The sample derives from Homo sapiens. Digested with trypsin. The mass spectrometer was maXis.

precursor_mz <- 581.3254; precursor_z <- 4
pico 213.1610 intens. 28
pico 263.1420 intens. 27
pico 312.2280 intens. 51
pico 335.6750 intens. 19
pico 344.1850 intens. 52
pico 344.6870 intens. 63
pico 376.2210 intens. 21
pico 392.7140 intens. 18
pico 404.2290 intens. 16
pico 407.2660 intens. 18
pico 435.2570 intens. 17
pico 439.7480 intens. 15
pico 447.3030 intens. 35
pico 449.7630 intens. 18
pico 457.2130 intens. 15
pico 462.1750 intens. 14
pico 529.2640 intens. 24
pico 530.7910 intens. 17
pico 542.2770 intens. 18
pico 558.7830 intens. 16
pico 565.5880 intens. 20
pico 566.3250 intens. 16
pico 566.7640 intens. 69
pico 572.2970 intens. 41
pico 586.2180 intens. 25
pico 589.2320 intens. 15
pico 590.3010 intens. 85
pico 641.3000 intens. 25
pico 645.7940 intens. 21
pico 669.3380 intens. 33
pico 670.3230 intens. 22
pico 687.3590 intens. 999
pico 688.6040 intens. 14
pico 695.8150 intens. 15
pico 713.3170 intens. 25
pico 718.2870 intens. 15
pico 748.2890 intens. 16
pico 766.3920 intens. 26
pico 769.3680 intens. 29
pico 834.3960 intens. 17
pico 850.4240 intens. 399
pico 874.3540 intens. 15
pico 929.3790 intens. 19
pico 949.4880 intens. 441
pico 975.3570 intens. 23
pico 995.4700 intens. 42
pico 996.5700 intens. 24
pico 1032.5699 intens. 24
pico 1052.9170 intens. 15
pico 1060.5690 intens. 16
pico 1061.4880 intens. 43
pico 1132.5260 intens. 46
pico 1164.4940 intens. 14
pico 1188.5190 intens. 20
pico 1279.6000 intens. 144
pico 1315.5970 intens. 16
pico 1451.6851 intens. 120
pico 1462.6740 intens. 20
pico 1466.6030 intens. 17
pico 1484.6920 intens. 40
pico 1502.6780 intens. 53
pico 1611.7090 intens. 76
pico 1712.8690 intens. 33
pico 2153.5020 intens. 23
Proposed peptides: unknown
Observed mass: 2321.272 Da